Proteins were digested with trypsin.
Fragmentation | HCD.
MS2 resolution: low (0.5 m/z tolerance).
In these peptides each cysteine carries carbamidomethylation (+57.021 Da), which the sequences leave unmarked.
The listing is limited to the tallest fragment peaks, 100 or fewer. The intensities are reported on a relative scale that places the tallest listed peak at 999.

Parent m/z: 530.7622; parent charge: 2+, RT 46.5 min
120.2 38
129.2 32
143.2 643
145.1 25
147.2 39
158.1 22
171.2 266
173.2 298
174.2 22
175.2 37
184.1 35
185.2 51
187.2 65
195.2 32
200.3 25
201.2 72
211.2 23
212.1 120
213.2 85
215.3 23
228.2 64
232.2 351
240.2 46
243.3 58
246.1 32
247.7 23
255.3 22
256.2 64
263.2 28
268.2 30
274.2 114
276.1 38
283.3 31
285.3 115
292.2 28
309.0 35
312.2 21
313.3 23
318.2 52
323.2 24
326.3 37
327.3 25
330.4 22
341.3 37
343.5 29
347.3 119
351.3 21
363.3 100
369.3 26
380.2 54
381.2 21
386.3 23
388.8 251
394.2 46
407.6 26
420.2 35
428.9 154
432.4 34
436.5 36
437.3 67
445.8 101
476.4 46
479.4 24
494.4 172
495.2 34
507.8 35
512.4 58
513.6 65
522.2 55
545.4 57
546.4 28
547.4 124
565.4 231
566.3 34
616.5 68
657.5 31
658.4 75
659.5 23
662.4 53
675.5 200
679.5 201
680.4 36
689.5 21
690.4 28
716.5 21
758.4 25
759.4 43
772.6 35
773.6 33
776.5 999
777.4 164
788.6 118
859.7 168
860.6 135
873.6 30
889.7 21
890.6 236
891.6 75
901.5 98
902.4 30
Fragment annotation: 175.2 [y1] | 232.2 [y2] | 347.3 [y3] | 494.4 [y4] | 565.4 [y5] | 679.5 [y6] | 776.5 [y7] | 388.8 [y7++] | 890.6 [y8] | 445.8 [y8++] | 171.2 [b2] | 285.3 [b3] | 476.4 [y4-H2O] | 547.4 [y5-H2O] | 662.4 [y6-NH3] | 268.2 [b3-NH3] | 479.4 [b5-NH3] | 143.2 [a2] | 120.2 [imm F] | 495.2 [y4 iso1] | 566.3 [y5 iso1] | 680.4 [y6 iso1] | 777.4 [y7 iso1] | 891.6 [y8 iso1]
Peptide candidates:
#1 GINPNAFDGR (99%)
Chemical formula: C45H69N15O15 | Mass error: +0.1 ppm | Intensity explained: 52% | Backbone bonds with an ion: 8 of 9 | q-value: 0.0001 | Protein match: Large ribosomal subunit protein uL5 (rplE, Q9RXJ0) | Residues whose order the peaks leave open: G1-I2